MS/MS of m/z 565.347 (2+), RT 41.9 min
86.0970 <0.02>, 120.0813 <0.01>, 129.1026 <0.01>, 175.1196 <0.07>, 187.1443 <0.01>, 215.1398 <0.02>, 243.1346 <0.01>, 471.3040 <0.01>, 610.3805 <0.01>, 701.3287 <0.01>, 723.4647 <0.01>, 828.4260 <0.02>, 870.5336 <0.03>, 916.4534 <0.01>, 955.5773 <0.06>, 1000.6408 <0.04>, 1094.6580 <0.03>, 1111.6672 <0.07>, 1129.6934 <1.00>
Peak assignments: 175.1196 y1 +R; 471.3040 y4 +APK; 1000.6408 y8; 243.1346 b2 +EL; 955.5773 b8; 610.3805 y5-NH3; 723.4647 y6-NH3; 870.5336 y7-NH3; 215.1398 a2; 1129.6934 prec; 86.0970 imm(L/I); 120.0813 imm(F)
Potential peptides:
#1 ELFIRAPKR (high, 99%)
Modified residues: none
Molecular formula: C52H88N16O12
Monoisotopic mass: 1128.6768 Da
Share of listed intensity explained: 89%
Bonds covered: 4 of 8
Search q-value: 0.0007
Protein: Protein polybromo-1 (PBRM1, Q86U86)
Residues: 70-78
Taxon: Homo sapiens
Precursor neutral mass: 1128.679 Da
Residues whose order the peaks leave open: F3-R5, A6-K8

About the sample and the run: Source species: Homo sapiens. Sample preparation did not include digestion with a protease. What were the spectra measured on? orbitrap.